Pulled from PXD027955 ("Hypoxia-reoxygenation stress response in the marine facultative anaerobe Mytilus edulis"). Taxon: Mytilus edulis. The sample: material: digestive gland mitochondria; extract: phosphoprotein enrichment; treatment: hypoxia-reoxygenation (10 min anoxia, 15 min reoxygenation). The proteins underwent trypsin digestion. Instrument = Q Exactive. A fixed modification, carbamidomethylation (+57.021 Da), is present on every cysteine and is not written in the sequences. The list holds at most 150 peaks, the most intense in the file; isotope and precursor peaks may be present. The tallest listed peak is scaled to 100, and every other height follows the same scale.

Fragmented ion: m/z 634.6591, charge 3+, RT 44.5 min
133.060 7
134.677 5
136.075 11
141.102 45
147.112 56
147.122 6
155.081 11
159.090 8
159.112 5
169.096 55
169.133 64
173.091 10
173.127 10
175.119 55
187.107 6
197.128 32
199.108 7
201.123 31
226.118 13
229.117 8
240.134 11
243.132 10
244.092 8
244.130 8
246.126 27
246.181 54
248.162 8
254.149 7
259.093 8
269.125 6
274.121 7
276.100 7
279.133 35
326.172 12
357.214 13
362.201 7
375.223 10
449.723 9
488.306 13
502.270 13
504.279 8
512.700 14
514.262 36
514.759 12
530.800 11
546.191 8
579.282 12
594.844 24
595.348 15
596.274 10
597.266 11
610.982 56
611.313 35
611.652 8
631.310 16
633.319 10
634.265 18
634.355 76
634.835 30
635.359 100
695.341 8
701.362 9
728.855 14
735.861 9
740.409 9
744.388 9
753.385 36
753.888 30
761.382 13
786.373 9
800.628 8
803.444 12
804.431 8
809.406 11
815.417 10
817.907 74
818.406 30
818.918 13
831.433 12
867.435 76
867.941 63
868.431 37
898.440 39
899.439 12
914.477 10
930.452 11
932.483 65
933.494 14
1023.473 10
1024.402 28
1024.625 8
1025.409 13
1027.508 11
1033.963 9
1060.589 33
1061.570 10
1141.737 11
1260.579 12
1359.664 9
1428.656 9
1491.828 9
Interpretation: APVESDDKKEESVIEVK
Confidence: confident
Other possibilities: none in contention
Calculated monoisotopic mass: 1900.9630 Da
Precursor mass error: -3.9 ppm
Protein match: Protein 4.1 homolog,Cytoskeletal protein 4.1,Band 4.1-like protein 1,Band 4.1-like protein 2,Protein 4.1,Band 4.1-like protein 3 (MEDL_32026, A0A8S3SC82)
Precursor neutral mass: 1900.955 Da
Order taken from the database: S5-D7, E11-V13
Annotated peaks:
141.10 → a2
147.11 → y1
159.11 → int SV-CO
169.10 → b2
169.13 → int PV-CO
187.11 → int SV
197.13 → int PV
201.12 → int VE-CO
229.12 → int VE
243.13 → int IE
244.13 → int DK
246.18 → y2
259.09 → int EE
326.17 → int PVE
357.21 → y3-H2O
375.22 → y3
488.31 → y4
530.80 → y9^2+
594.84 → y10^2+
595.35 → y10^2+ 13C
610.98 → y16^3+
611.31 → y16^3+ 13C
611.65 → y16^3+ 13C2
701.36 → y12-NH3^2+
744.39 → y13-H2O^2+
753.39 → y13^2+
753.89 → y13^2+ 13C
803.44 → y7
817.91 → y14^2+
818.41 → y14^2+ 13C
867.44 → y15^2+
867.94 → y15^2+ 13C
914.48 → y8-H2O
932.48 → y8
933.49 → y8 13C
1060.59 → y9